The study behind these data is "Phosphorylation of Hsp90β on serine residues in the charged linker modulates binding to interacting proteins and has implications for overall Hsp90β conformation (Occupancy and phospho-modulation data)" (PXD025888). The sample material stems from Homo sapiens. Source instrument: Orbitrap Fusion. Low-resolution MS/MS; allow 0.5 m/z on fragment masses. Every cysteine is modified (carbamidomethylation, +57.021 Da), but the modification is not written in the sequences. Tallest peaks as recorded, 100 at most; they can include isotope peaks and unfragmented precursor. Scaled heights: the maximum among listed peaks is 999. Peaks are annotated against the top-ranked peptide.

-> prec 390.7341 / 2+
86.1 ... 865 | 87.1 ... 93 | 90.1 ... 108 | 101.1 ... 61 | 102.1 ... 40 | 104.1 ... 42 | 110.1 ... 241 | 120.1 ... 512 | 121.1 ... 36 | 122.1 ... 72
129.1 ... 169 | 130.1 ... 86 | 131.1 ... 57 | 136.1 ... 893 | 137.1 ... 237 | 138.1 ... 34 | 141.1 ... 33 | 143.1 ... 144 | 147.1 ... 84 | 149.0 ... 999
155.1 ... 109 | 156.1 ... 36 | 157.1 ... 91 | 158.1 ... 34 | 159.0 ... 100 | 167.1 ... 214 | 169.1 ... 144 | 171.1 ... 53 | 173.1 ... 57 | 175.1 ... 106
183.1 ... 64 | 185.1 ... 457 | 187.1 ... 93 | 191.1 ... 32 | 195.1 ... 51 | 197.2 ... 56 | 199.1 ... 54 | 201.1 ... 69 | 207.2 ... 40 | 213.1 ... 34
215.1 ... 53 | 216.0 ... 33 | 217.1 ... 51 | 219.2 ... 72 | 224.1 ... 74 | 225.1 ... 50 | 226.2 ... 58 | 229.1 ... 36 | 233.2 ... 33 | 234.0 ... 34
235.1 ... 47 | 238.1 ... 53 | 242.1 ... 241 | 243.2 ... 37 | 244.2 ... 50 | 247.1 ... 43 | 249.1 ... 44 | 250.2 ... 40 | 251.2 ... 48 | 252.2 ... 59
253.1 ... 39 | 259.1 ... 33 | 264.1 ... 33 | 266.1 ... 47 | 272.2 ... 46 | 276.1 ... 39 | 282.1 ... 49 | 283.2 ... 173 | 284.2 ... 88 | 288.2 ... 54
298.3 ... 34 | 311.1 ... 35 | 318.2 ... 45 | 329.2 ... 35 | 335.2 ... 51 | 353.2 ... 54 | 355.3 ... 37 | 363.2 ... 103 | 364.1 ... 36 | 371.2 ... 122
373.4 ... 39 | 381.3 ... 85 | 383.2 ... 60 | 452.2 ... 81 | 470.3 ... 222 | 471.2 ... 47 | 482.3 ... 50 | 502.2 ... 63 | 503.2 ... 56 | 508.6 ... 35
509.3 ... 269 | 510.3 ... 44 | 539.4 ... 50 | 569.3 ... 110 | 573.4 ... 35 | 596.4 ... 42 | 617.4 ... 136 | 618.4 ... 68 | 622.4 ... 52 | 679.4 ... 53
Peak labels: immonium L/I at 86.1 | b2-18 at 141.1 | b2 at 159.0 | y1-18 at 167.1 | y1 at 185.1 | a3 at 244.2 | b3 at 272.2 | b4-18 at 311.1 | b4 at 329.2 | y3-18 at 363.2 | y3-18 isotope at 364.1 | y3 at 381.3 | y4 at 452.2 | y5 at 509.3 | y5 isotope at 510.3 | b7 at 596.4 | y6 at 622.4 | y7 at 679.4
Match: TGLGAPVR[+10.0083] (0.99)
PTMs: a heavy SILAC label on R8
Molecular formula: C27[13C]6H59N7[15N]4O10
Bonds covered: 6 of 7
Taxon: Homo sapiens
Observed mass: 779.454 Da